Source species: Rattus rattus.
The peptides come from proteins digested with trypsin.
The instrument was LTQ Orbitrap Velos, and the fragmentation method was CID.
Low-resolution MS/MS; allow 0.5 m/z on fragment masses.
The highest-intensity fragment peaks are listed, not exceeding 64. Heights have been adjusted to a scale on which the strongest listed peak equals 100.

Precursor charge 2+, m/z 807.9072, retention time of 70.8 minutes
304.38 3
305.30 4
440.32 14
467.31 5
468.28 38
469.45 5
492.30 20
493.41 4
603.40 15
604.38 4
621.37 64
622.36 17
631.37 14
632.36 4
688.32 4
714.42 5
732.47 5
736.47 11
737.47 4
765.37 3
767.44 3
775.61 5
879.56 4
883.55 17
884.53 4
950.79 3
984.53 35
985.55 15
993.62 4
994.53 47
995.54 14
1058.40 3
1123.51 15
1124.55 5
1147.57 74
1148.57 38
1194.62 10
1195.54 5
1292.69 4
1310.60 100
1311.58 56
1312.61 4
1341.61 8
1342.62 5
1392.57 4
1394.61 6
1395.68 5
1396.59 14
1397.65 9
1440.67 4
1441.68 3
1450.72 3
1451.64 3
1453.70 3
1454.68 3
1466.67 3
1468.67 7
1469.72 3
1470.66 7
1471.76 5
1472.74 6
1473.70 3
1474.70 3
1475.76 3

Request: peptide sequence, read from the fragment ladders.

Precursor m/z = 807.9072, charge = 2+, neutral mass = 1613.800 Da.

y ladder (C-terminus first), start = water + proton (19.018):
y? 492.30: +473.28 = a gap, not read here
y? 621.37: +129.07 = E
y? 736.47: +115.10 = D
y? 883.55: +147.08 = F
y? 984.53: +100.98 = T
y? 1147.57: +163.04 = Y
What is left from the last y ion to MH+: 467.24 = Y with the terminal +304.21

Start at 1.007 (a proton) and follow the b series from the N-terminus:
b1 468.28: +467.27 = Y with the terminal +304.21
b2 631.37: +163.09 = Y
b3 732.47: +101.10 = T
b4 879.56: +147.09 = F
b5 994.53: +114.97 = D
b6 1123.51: +128.98 = E
b7 1194.62: +71.11 = A
b8 1341.61: +146.99 = F
b9 1440.67: +99.06 = V
Final b -> MH+ less water: 156.13 = R

The peptide matched here is (itraq8)-YYTFDEAFVR; its mass is calculated as 1613.803 Da.

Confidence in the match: 0.99
Identified fragments: 1147.57 (y9) | 621.37 (y5) | 994.53 (b5) | 1148.57 (y9 isotope) | 468.28 (b1) | 984.53 (y8) | 492.30 (y4) | 883.55 (y7) | 622.36 (y5 isotope) | 1123.51 (b6) | 603.40 (a2) | 985.55 (y8 isotope) | 631.37 (b2) | 995.54 (b5 isotope) | 440.32 (a1) | 736.47 (y6) | 1194.62 (b7) | 1341.61 (b8) | 469.45 (b1 isotope) | 1195.54 (b7 isotope) | 732.47 (b3) | 1124.55 (b6 isotope) | 714.42 (b3-H2O) | 1342.62 (b8 isotope) | 737.47 (y6 isotope) | 884.53 (y7 isotope) | 632.36 (b2 isotope) | 1440.67 (b9) | 493.41 (y4 isotope) | 879.56 (b4) | 1441.68 (b9 isotope)